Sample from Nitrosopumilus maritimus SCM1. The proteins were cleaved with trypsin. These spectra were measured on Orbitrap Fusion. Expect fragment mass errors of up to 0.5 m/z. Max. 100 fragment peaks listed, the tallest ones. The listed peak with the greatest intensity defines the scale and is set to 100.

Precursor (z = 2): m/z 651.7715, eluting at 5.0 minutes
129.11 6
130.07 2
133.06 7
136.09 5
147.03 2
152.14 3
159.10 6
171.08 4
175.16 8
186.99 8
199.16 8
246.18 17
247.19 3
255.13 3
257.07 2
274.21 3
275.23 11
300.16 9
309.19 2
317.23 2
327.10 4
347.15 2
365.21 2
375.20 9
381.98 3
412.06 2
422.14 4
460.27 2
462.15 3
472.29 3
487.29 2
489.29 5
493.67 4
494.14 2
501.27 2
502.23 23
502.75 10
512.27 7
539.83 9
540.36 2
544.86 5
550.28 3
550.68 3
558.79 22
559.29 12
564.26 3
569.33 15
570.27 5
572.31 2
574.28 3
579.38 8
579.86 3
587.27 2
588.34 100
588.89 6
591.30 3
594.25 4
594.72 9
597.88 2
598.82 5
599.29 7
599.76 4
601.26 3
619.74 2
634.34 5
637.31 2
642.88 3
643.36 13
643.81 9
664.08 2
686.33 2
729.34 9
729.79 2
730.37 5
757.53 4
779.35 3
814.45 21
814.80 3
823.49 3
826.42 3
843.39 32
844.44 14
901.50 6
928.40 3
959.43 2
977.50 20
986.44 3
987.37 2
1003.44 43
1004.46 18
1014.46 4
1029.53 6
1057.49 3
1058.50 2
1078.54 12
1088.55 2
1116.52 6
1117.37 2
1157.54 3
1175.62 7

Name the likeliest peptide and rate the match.
DALC[+57.0215]NC[+57.0215]GHEAR
Estimated confidence: 99%

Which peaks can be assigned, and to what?
ion	m/z
a2	159.10
y1	175.16
b2	186.99
y2	246.18
b3	300.16
y6^2	365.21
y3	375.20
b4	460.27
y8^2	502.23
y4	512.27
y9^2	558.79
y5	569.33
y5 isotope	570.27
b5	574.28
y10^2	594.72
y6	729.34
y7-NH3	826.42
y7	843.39
y7 isotope	844.44
b8	928.40
y8-NH3	986.44
y8-NH3 isotope	987.37
y8	1003.44
y8 isotope	1004.46
b9	1057.49
b9 isotope	1058.50
y9	1116.52
y9 isotope	1117.37

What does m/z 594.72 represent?
At m/z 594.72: y10^2, corresponding to the last 10 residues (ALCNCGHEAR), charge 2+.

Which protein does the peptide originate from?
Uncharacterized protein (Nmar_1445, A9A3S9), residues 117 to 127.

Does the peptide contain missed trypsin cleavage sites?
There are none.

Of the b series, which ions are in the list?
b2, b3, b4, b5, b8 and b9.